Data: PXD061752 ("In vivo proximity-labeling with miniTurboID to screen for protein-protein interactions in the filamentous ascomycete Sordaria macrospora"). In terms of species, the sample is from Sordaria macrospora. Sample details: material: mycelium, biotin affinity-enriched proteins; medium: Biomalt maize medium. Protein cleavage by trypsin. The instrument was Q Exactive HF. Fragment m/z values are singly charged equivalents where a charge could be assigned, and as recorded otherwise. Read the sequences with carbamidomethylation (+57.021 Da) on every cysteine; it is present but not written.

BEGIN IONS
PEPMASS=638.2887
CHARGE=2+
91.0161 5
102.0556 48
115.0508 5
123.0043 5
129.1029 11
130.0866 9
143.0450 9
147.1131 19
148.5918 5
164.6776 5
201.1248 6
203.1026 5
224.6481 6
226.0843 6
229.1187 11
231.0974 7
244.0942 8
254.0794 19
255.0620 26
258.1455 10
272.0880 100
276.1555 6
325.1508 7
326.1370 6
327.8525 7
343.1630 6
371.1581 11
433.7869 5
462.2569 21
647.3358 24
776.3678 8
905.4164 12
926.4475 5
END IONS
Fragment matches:
m/z 147.1131: y(1) +K
m/z 276.1555: y(2) +E
m/z 462.2569: y(4) +SV
m/z 647.3358: y(6) +GQ
m/z 905.4164: y(8) +EE
m/z 143.0450: b(1) +(fo)-N
m/z 272.0880: b(2) +E
m/z 371.1581: b(3) +V
m/z 129.1029: y(1)-H2O
m/z 130.0866: y(1)-NH3
m/z 258.1455: y(2)-H2O
m/z 254.0794: b(2)-H2O
m/z 255.0620: b(2)-NH3
m/z 115.0508: a(1)
m/z 244.0942: a(2)
m/z 343.1630: a(3)
m/z 201.1248: int. EV-CO
m/z 229.1187: int. EV
m/z 102.0556: imm. E
Rank 1: (fo)-NEVEEGQSVEK (confidence 0.75); alternatively none of these (confidence 0.25)
Measured neutral mass: 1274.563 Da